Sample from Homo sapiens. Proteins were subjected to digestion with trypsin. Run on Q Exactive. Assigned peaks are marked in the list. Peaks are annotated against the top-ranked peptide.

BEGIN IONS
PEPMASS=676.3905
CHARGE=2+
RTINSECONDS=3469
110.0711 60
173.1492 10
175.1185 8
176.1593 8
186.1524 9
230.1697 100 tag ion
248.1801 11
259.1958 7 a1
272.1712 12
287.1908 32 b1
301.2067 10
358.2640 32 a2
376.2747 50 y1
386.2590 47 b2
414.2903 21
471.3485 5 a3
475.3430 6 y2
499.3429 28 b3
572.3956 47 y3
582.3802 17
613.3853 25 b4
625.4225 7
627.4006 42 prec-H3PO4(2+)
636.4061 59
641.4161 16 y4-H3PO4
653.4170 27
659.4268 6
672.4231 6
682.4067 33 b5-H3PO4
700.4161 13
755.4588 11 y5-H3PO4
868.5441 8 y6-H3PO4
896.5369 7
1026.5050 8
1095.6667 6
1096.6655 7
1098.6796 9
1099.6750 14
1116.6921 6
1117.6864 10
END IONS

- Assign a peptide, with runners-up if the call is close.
  (+229.16)-GVLNS(+79.97)PVK(+229.16), probability 99%

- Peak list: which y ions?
  y1, y2 and y3.

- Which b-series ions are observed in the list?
  b1, b2, b3 and b4.

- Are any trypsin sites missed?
  The peptide contains none.

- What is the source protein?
  Protein transport protein Sec24C (SEC24C, P53992), residues 858 to 865.